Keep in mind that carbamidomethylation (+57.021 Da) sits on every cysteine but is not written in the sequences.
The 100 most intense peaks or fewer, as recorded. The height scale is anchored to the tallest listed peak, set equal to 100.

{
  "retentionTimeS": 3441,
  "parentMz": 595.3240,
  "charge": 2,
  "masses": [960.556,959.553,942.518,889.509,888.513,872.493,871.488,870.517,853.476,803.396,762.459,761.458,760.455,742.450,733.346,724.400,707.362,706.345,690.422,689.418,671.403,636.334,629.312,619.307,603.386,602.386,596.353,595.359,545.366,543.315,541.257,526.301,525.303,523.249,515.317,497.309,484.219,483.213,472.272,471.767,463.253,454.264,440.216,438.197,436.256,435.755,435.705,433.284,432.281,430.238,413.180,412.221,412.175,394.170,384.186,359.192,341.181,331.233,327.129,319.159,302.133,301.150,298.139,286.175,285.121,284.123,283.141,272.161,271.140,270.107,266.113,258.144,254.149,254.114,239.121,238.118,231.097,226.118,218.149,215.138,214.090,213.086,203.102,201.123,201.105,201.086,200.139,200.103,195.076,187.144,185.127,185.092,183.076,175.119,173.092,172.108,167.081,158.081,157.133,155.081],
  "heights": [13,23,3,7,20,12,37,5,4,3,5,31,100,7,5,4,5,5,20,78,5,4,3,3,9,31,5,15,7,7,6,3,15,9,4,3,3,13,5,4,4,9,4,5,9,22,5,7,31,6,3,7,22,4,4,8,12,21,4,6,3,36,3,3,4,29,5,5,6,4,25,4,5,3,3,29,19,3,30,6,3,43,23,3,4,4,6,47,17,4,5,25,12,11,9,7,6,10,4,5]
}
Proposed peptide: ETAQASGLTLAK
Est. probability: 99%
Elemental formula: C50H88N14O19
Calculated mass: 1188.6350 Da
Mass error: -1.3 ppm
Backbone bonds with an ion: 9 of 11
Neutral mass: 1188.633 Da
Stretches of unproven order: E1-T2, A11-K12
Ion assignments: 760.455: y8; 689.418: y7; 200.103: internal-AQ; 213.086: b2-H2O; 871.488: y9-NH3; 301.150: internal-TAQ; 761.458: y8 13C; 432.281: y4; 602.386: y6; 218.149: y2; 284.123: b3-H2O; 959.553: y10; 203.102: a2; 435.755: y9-H2O 2+; 331.233: y3; 690.422: y7 13C; 888.513: y9; 231.097: b2; 960.556: y10 13C; 872.493: y9-NH3 13C; 603.386: y6 13C; 436.256: y9-H2O 2+ 13C; 173.092: internal-TA; 359.192: internal-SGLT; 545.366: y5; 433.284: y4 13C; 742.450: y8-H2O; 889.509: y9 13C; 172.108: internal-AQ-CO; 271.140: internal-AQA; 215.138: internal-LT; 200.139: y2-H2O; 155.081: internal-TA-H2O; 272.161: internal-GLT; 283.141: internal-TAQ-H2O; 762.459: y8 13C2; 185.127: internal-LA; 254.149: internal-GLT-H2O; 671.403: y7-H2O; 157.133: internal-LA-CO; 187.144: internal-LT-CO; 201.105: internal-AQ 13C; 471.767: y10-NH3 2+; 258.144: internal-SGL; 302.133: b3; 214.090: b2-H2O 13C; 286.175: internal-TLA; 201.123: y2-NH3; 942.518: y10-NH3

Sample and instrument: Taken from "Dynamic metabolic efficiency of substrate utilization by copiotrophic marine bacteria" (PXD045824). The study covers Alteromonas macleodii and Ruegeria pomeroyi DSS-3. Recorded for this sample: strain: DSS-3; material: cells; medium: acetate. Peptides were produced with trypsin as the protease. Source instrument: Orbitrap Fusion.